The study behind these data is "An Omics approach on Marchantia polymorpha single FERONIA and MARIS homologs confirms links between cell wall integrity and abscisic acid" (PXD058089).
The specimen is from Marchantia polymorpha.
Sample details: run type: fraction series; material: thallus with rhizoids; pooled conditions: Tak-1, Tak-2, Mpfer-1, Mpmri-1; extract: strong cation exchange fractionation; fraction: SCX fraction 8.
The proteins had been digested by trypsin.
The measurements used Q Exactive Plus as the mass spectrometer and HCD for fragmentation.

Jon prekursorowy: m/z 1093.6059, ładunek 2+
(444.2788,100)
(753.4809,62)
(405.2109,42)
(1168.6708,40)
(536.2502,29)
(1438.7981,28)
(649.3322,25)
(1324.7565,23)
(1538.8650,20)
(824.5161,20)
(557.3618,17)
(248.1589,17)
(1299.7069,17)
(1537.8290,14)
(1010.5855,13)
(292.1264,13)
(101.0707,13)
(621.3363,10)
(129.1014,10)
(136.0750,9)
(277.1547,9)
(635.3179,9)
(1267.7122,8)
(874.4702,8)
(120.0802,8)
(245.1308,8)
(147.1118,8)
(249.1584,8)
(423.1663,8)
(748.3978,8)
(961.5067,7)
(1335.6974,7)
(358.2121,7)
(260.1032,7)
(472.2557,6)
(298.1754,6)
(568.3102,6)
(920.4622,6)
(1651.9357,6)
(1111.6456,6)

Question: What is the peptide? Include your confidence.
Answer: IYQMLVNGVGTWAPVLPVTK
Probability: 99%

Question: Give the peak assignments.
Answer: 444.2788 (y(4)), 753.4809 (y(7)), 405.2109 (b(3)), 1168.6708 (y(11)), 536.2502 (b(4)), 1438.7981 (y(14)), 649.3322 (b(5)), 1324.7565 (y(13)), 824.5161 (y(8)), 557.3618 (y(5)), 248.1589 (y(2)), 292.1264 (int(YQ)), 101.0707 (Q immonium), 621.3363 (a(5)), 129.1014 (y(1)-H2O), 136.0750 (Y immonium), 277.1547 (b(2)), 245.1308 (int(ML)), 147.1118 (y(1)), 249.1584 (a(2)), 423.1663 (int(YQM)), 748.3978 (b(6)), 260.1032 (int(QM)), 472.2557 (int(QMLV)), 298.1754 (int(PVT)), 1111.6456 (y(10))

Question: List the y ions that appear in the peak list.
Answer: y1, y2, y4, y5, y7, y8, y10, y11, y13 and y14.

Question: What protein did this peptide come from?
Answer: arginine--tRNA ligase (AXG93_3459s1170, A0A176W4C6), residues 202 to 221.

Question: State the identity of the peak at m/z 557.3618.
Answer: The ion at m/z 557.3618 is y(5), corresponding to the last 5 residues (LPVTK), charge 1+.